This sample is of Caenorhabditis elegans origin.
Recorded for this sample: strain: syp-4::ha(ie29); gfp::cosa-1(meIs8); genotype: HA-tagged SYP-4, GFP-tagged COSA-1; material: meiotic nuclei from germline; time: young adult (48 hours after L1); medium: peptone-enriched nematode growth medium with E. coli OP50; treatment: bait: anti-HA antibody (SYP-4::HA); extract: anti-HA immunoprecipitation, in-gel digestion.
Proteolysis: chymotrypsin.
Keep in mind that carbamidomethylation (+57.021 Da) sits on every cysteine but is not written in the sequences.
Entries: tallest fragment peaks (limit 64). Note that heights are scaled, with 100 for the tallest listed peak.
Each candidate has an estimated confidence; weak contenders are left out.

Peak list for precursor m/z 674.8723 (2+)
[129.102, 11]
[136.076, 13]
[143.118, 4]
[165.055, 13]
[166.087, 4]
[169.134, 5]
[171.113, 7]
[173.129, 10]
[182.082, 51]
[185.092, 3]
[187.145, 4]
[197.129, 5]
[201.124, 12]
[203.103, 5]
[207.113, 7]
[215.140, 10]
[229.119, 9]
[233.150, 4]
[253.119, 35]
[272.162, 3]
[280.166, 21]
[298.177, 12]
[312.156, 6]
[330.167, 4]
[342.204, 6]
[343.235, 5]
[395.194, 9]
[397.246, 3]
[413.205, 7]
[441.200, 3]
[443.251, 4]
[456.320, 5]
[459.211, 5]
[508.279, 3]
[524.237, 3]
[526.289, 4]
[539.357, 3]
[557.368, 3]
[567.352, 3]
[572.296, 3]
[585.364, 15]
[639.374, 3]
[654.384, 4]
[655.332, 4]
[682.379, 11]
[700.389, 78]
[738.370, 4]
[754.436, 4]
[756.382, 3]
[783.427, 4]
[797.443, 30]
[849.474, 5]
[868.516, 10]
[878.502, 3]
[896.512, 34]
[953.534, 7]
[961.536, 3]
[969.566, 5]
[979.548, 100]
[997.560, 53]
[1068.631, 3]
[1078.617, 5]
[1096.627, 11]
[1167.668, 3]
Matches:
1) KLTLEDPVTVAY, 99%
Modified residues: none; Elemental formula: C62H101N13O20; Precursor error: +1.1 ppm; Intensity explained: 82%; Bonds covered: 9 of 11; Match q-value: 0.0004; Observed mass: 1347.730 Da; Order not fixed by the main ion series: K1-T3
Peak labels: {"y1": 182.082, "y2": 253.119, "b3": 343.235, "b4": 456.320, "b5": 585.364, "b6": 700.389, "b7": 797.443, "b8": 896.512, "b9": 997.560, "b10": 1096.627, "b11": 1167.668, "b5-H2O": 567.352, "b6-H2O": 682.379, "b8-H2O": 878.502, "b9-H2O": 979.548, "b10-H2O": 1078.617, "a5": 557.368, "a8": 868.516, "a9": 969.566, "a10": 1068.631, "int VA-CO": 143.118, "int PV-CO": 169.134, "int VA": 171.113, "int VT-CO": 173.129, "int LT-CO": 187.145, "int PV": 197.129, "int VT": 201.124, "int LT": 215.140, "int TVA": 272.162, "int PVT-H2O": 280.166, "int PVT": 298.177, "int DPV": 312.156, "int PVTV": 397.246, "int DPVT": 413.205, "int EDPV": 441.200, "int TLED": 459.211, "imm Y": 136.076}